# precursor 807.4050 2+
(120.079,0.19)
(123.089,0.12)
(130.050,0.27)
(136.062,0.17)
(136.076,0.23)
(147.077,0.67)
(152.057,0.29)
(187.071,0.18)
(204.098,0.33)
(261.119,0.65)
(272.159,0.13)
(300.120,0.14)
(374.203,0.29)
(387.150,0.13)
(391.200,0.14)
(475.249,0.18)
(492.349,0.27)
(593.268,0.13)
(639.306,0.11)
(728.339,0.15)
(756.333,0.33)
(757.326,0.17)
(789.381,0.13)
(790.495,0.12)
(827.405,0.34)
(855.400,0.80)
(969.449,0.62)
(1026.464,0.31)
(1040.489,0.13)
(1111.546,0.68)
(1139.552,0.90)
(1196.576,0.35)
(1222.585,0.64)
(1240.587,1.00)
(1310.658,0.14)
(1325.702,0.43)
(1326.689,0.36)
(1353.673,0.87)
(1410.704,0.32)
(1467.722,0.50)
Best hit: DRSSFYVNGLTLGGQ 99%
Precursor error: +6.8 ppm
Cleavages seen: 10 of 14
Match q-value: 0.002
Source protein: Profilin-1 (PFN1, P07737)
Location: 55-69
Taxon: Homo sapiens
Observed mass: 1612.795 Da
Order taken from the database: D1-F5
Assignments:
(120.079,0.19) (imm F)
(123.089,0.12) (?)
(130.050,0.27) (y1-NH3)
(136.062,0.17) (?)
(136.076,0.23) (imm Y)
(147.077,0.67) (y1)
(152.057,0.29) (?)
(187.071,0.18) (y2-NH3)
(204.098,0.33) (y2)
(261.119,0.65) (y3)
(272.159,0.13) (internal GLT)
(300.120,0.14) (?)
(374.203,0.29) (y4)
(387.150,0.13) (?)
(391.200,0.14) (?)
(475.249,0.18) (y5)
(492.349,0.27) (?)
(593.268,0.13) (b5)
(639.306,0.11) (?)
(728.339,0.15) (a6)
(756.333,0.33) (b6)
(757.326,0.17) (?)
(789.381,0.13) (?)
(790.495,0.12) (?)
(827.405,0.34) (a7)
(855.400,0.80) (b7)
(969.449,0.62) (b8)
(1026.464,0.31) (b9)
(1040.489,0.13) (?)
(1111.546,0.68) (a10)
(1139.552,0.90) (b10)
(1196.576,0.35) (?)
(1222.585,0.64) (b11-H2O)
(1240.587,1.00) (b11)
(1310.658,0.14) (?)
(1325.702,0.43) (?)
(1326.689,0.36) (?)
(1353.673,0.87) (b12)
(1410.704,0.32) (b13)
(1467.722,0.50) (b14)

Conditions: The origin of the sample is Homo sapiens. No protease was used to prepare these peptides. The mass spectrometer used for acquisition was Q Exactive.